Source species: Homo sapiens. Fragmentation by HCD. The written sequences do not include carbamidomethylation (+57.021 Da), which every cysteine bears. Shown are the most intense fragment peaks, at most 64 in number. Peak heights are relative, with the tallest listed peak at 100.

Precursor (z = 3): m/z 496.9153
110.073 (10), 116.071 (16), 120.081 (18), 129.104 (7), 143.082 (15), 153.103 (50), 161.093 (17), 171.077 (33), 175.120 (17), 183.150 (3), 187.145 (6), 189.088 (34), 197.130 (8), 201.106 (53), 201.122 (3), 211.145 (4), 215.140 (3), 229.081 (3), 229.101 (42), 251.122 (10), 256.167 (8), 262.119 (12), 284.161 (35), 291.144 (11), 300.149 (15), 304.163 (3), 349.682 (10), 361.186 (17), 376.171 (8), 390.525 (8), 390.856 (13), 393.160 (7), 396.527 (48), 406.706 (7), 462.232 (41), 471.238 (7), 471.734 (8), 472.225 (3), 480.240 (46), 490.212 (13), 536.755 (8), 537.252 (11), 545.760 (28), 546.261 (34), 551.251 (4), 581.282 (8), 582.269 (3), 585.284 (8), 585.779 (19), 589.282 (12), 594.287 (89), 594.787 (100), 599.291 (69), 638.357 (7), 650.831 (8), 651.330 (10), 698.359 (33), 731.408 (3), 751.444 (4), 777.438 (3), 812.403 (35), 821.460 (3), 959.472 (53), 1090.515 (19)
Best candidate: STLPMFNVHTGER
Posterior probability: 0.99
Mods: none
Molecular formula: C64H101N19O20S
Calculated monoisotopic mass: 1487.7191 Da
Error: +3.3 ppm
Intensity explained: 87%
Bonds covered: 11 of 12
Protein: Alpha-sarcoglycan (SGCA, Q16586)
Organism: Homo sapiens
Observed mass: 1487.724 Da
Residues the ladder does not order: S1-T2
Peak identities: 110.07 H immonium, 120.08 F immonium, 161.09 a2, 171.08 b2-18, 175.12 y1, 183.15 int(LP-28), 187.15 int(TL-28), 189.09 b2, 197.13 int(TL-18), 201.11 int(PM-28), 211.15 int(LP), 215.14 int(TL), 229.10 int(PM), 262.12 int(FN), 284.16 b3-18, 291.14 y5-18^2, 300.15 y5^2, 304.16 y2, 349.68 y6^2, 361.19 y3, 376.17 int(PMF), 393.16 int(MFN), 396.53 y10^3, 406.71 y7^2, 462.23 y4, 471.24 y8-18^2, 480.24 y8^2, 490.21 int(PMFN), 536.76 y9-18^2, 537.25 y9-17^2, 545.76 y9^2, 546.26 y9^2 M+1, 581.28 y5-18, 582.27 y5-17, 585.28 y10-18^2, 585.78 y10-17^2, 589.28 int(PMFNV), 594.29 y10^2, 594.79 y10^2 M+1, 599.29 y5, 650.83 y11^2, 651.33 y11^2 M+1, 698.36 y6, 812.40 y7, 959.47 y8, 1090.52 y9